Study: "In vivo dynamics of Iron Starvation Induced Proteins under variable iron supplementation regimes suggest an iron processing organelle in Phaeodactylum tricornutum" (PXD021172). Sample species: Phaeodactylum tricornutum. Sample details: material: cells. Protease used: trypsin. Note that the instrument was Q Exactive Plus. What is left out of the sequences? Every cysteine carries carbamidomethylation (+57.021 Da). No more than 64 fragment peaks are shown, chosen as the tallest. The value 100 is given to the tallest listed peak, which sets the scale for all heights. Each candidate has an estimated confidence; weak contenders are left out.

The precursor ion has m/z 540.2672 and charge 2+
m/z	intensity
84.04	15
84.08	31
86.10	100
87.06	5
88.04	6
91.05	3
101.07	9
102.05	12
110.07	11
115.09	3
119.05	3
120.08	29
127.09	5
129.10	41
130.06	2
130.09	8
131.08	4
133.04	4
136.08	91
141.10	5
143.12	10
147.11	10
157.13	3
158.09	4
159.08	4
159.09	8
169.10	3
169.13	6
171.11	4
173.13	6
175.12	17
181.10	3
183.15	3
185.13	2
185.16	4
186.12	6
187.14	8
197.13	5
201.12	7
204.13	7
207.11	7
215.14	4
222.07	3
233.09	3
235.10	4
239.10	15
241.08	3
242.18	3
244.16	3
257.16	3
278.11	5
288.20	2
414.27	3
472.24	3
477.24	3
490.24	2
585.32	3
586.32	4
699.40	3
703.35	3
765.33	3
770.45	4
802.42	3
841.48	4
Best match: YNVNVWER (95%)
Modifications: none; Molecular formula: C49H70N14O14; Error: +0.2 ppm; Matched intensity: 28%; Backbone bonds with an ion: 4 of 7; Protein match: Uncharacterized protein (PTTT1_LOCUS54555, A0A8J9TPH3); Protein positions: 112-119; Order not shown by the fragments: Y1-N2, N4-V5, W6-E7
Marked peaks:
y1 175.12
y3 490.24
y5 703.35
y6 802.42
b2 278.11
y1-NH3 158.09
immonium E-H2O 84.04
immonium N 87.06
immonium E 102.05
immonium Y 136.08
immonium W 159.09